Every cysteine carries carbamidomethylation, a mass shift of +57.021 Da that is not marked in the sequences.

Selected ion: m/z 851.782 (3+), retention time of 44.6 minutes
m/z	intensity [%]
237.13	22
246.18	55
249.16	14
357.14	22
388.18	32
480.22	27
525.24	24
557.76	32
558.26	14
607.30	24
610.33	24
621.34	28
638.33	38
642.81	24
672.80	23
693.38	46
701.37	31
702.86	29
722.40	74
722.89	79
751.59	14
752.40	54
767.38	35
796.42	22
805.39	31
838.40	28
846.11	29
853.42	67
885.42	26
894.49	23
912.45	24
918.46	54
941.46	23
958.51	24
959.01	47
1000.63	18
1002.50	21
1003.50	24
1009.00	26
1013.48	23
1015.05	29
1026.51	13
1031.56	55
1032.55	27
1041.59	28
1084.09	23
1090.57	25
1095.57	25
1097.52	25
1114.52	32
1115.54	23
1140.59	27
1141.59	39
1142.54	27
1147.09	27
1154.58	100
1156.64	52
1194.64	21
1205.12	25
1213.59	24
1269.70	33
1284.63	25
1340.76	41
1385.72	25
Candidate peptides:
1) SGKDHLEAFEVALDNVRPTVEVK, probability 99%
Theoretical neutral mass: 2552.3235 Da
Bond coverage: 12 of 22
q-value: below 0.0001
Neutral mass: 2552.324 Da
Peak labels: 246.18 = y(2) | 388.18 = b(4) | 525.24 = b(5) | 557.76 = b(10) 2+ | 607.30 = b(11) 2+ | 610.33 = a(6) | 638.33 = b(6) | 642.81 = b(12) 2+ | 767.38 = b(7) | 805.39 = b(15)-NH3 2+ | 838.40 = b(8) | 846.11 = parent-NH3 3+ | 941.46 = b(17) 2+ | 958.51 = y(17) 2+ | 959.01 = y(17) 2+ 13C | 1015.05 = y(18) 2+ | 1041.59 = y(9) | 1114.52 = b(10) | 1154.58 = b(21) 2+ | 1156.64 = y(10) | 1213.59 = b(11) | 1269.70 = y(11) | 1284.63 = b(12) | 1340.76 = y(12)

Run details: The proteins were cleaved with trypsin. Fragment spectra were generated by HCD and measured on Q Exactive HF.